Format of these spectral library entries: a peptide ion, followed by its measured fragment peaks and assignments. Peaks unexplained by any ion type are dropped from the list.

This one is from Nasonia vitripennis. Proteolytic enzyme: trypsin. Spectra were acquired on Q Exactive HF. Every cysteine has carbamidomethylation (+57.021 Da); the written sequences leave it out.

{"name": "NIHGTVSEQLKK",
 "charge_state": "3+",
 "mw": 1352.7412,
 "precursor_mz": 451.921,
 "mz": [101.071, 102.055, 110.071, 129.102, 130.087, 147.112, 200.139, 275.208, 366.715, 388.290, 516.348, 523.262, 563.813, 622.327, 732.421],
 "relInt": [0.22, 0.24, 0.36, 1.00, 0.28, 0.37, 0.60, 0.19, 0.14, 0.14, 0.17, 0.20, 0.47, 0.12, 0.34],
 "ann": ["imm Q", "imm E", "imm H", "y1-H2O", "y1-NH3", "y1", "a2", "y2", "y6^2", "y3", "y4", "b5", "y10^2", "b6", "y6"]}
Match confidence: almost certain

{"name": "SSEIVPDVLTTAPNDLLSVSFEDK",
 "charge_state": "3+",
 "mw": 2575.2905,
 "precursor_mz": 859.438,
 "mz": [201.123, 213.087, 286.103, 300.192, 304.113, 312.155, 327.129, 389.201, 417.197, 425.238, 440.211, 516.266, 625.279, 682.340, 724.348, 811.381, 827.415, 924.466, 1037.552, 1152.572, 1363.672, 1434.707, 1535.754, 1636.801],
 "relInt": [0.15, 0.16, 0.34, 0.15, 0.48, 0.31, 0.16, 0.11, 0.49, 0.15, 0.12, 0.29, 0.33, 0.30, 0.16, 0.49, 0.13, 0.35, 0.18, 0.11, 1.00, 0.19, 0.14, 0.11],
 "ann": ["int(LS)", "int(PD)", "b3-H2O", "int(LSV)", "b3", "int(VPD)", "int(PND)", "a4", "b4", "int(IVPD)", "int(PNDL)", "b5", "y5", "y12^2", "y6", "y7", "b8", "y8", "y9", "y10", "y12", "y13", "y14", "y15"]}
Match confidence: almost certain

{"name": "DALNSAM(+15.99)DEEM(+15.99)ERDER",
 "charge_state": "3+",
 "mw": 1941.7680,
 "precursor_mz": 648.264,
 "mz": [159.076, 175.119, 187.071, 228.134, 300.155, 304.161, 612.744, 686.259, 733.293, 765.293, 790.313, 813.804, 822.316, 878.855],
 "relInt": [0.51, 0.31, 0.82, 0.12, 0.11, 1.00, 0.11, 0.14, 0.39, 0.15, 0.66, 0.14, 0.62, 0.10],
 "ann": ["a2", "y1", "b2", "int(LN)", "b3", "y2", "y9^2", "y10^2", "y12-CH4SO^2", "y12^2", "y13-CH4SO^2", "y13-NH3^2", "y13^2", "y14^2"]}
Match confidence: almost certain

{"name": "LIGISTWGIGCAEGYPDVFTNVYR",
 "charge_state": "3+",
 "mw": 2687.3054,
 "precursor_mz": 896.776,
 "mz": [185.092, 199.180, 201.123, 213.086, 227.175, 258.107, 284.195, 312.154, 338.181, 418.136, 551.292, 555.781, 652.342, 799.408, 828.461, 898.477, 941.552, 1013.503, 1092.541, 1110.555, 1273.623, 1330.642, 1415.708, 1459.676],
 "relInt": [0.04, 0.07, 0.03, 0.17, 0.04, 0.04, 0.06, 0.08, 0.04, 0.03, 0.08, 0.17, 0.14, 0.30, 0.07, 0.19, 0.05, 0.14, 0.04, 1.00, 0.06, 0.13, 0.05, 0.04],
 "ann": ["int(PD-CO)", "a2", "int(IS)", "int(PD)", "b2", "int(AEG)", "b3", "int(PDV)", "y2", "int(GCAE)", "y4", "y9^2", "y5", "y6", "b8", "y7", "b9", "y8", "y9-H2O", "y9", "y10", "y11", "b14", "y12"]}
Match confidence: almost certain

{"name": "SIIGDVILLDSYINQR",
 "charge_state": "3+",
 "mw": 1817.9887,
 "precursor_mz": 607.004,
 "mz": [136.075, 173.128, 175.119, 199.180, 200.139, 201.123, 227.175, 228.134, 229.117, 272.123, 286.139, 385.205, 417.221, 468.243, 530.303, 567.309, 585.320, 680.390, 693.361, 698.400, 780.397, 895.427, 1008.508, 1121.593],
 "relInt": [1.00, 0.98, 0.33, 0.27, 0.11, 0.48, 0.24, 0.14, 0.14, 0.15, 0.17, 0.22, 0.33, 0.13, 0.49, 0.22, 0.17, 0.18, 0.31, 0.13, 0.47, 0.77, 0.39, 0.23],
 "ann": ["imm Y", "a2", "y1", "int(II-CO)", "int(IN-CO)", "b2", "int(II)", "int(IN)", "int(LD)", "int(GDV)", "int(IGD)", "int(IGDV)", "y3", "b5-H2O", "y4", "b6-H2O", "b6", "b7-H2O", "y5", "b7", "y6", "y7", "y8", "y9"]}
Match confidence: almost certain